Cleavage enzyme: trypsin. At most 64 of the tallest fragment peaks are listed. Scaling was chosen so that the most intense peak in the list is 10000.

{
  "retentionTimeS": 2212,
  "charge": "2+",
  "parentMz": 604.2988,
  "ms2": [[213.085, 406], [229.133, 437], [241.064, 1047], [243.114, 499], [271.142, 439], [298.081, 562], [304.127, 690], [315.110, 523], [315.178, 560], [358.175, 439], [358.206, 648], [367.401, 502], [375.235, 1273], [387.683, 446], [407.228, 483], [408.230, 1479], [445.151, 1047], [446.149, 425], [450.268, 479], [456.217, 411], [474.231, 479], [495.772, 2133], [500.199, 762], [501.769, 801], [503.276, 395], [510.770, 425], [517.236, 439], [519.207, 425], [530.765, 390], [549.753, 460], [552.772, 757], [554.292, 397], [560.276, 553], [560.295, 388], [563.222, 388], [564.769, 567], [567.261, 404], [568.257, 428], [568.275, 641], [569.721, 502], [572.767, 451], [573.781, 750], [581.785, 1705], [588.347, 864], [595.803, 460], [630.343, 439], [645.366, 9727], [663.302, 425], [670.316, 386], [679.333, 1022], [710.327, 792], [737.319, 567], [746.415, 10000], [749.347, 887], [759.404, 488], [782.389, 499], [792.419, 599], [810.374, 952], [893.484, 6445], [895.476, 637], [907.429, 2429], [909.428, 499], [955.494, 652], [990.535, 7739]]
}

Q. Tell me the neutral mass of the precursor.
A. Taking the proton mass 1.00728 off the m/z and then multiplying by 2 gives 1206.583 Da.

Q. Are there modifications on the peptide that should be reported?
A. Yes. Modification list: carbamidomethylation on the N-terminus and carbamidomethylation on C1.

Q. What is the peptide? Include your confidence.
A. {"[Carbamidomethyl]-C[Carbamidomethyl]PFTGNVSIR": "90%"}

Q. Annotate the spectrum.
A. int(GNV) (271.142); b2 (315.110); int(GNVS) (358.175); y3-NH3 (358.206); y3 (375.235); y9++ (495.772); int(PFTGN) (517.236); b4 (563.222); y5 (588.347); y6 (645.366); y7 (746.415); y8 (893.484); y9 (990.535)

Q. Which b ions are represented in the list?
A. b2 and b4.

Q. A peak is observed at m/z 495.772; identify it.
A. What appears at m/z 495.772 is y9++, namely the last 9 residues (PFTGNVSIR), charge 2+.

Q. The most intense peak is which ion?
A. The peak at m/z 746.415 belongs to y7, i.e. the last 7 residues (TGNVSIR), charge 1+.